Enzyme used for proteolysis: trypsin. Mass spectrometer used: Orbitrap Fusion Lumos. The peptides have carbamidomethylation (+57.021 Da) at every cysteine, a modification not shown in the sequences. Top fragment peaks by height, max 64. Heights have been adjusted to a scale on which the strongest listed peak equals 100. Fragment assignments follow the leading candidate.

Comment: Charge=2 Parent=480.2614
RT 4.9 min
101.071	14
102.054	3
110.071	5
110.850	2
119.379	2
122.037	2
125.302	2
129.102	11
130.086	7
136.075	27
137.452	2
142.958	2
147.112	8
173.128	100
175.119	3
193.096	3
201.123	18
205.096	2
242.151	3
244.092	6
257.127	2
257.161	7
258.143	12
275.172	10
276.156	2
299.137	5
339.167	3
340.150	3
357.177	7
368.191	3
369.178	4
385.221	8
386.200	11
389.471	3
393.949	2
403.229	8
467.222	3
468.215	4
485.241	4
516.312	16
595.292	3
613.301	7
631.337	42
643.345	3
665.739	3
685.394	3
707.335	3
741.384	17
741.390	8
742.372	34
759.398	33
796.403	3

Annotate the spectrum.
imm(Q) (101.07) | y1-H2O (129.10) | y1-NH3 (130.09) | y1 (147.11) | a2 (173.13) | b2 (201.12) | internal-LQ (242.15) | internal-QD (244.09) | y2-H2O (257.16) | y2-NH3 (258.14) | y2 (275.17) | internal-LQD (357.18) | y3-H2O (385.22) | y3-NH3 (386.20) | y3 (403.23) | y4 (516.31) | y5 (631.34) | y6-H2O (741.39) | y6-NH3 (742.37) | y6 (759.40)

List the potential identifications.
1. SLQDLQQK (99%)

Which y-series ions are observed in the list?
y1, y2, y3, y4, y5 and y6.

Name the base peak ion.
mz=173.128; ion=a2; description=the first 2 residues (SL), charge 1+, minus CO

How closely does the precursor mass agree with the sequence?
Referenced to the computed m/z of 480.2615, the error is -0.1 ppm.

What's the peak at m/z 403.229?
The peak at m/z 403.229 comes from y3, that is, the last 3 residues (QQK), charge 1+.